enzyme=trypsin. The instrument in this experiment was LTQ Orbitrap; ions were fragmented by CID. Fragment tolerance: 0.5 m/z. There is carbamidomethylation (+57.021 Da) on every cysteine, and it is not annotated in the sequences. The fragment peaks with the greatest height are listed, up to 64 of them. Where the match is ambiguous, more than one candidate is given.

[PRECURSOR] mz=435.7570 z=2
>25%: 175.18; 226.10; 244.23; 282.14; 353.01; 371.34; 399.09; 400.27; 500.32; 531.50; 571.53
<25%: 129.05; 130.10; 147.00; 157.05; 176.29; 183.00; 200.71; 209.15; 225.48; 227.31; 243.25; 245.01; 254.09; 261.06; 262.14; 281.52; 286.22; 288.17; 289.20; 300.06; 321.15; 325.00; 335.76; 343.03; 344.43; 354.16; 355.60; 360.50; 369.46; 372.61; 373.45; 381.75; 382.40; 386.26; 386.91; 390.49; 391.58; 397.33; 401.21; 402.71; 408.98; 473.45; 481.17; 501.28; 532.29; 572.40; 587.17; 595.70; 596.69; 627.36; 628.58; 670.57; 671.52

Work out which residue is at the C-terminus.
Lysine, K.

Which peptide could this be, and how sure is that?
EAVAAGKPK - 0.99

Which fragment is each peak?
y2 at 244.23, b3-H2O at 282.14, b4 at 371.34, y5 at 500.32, y5 isotope at 501.28, y6 at 571.53, y6 isotope at 572.40, b7 at 627.36, y7 at 670.57, y7 isotope at 671.52

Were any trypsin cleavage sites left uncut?
None.